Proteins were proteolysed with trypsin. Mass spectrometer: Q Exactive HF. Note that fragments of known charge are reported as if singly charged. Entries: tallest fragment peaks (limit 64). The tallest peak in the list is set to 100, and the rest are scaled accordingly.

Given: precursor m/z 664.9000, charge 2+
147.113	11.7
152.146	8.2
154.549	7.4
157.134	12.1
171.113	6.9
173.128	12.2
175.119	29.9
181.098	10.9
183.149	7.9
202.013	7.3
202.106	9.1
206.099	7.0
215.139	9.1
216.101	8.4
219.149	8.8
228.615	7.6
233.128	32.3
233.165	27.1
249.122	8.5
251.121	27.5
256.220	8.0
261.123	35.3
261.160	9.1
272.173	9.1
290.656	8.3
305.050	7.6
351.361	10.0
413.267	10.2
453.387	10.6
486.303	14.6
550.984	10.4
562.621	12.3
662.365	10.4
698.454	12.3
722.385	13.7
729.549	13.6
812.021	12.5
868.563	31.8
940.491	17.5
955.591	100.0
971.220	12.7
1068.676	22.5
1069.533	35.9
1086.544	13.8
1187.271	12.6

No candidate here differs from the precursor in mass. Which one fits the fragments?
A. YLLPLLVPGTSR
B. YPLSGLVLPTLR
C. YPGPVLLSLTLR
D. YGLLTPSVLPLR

(B)
The b and y ion matches total 1 for A, 7 for B, 3 for C and 1 for D.

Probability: 99%
Peak assignments: 175.12 y1, 486.30 y4, 698.45 y6, 868.56 y8, 955.59 y9, 1068.68 y10, 261.12 b2, 233.13 a2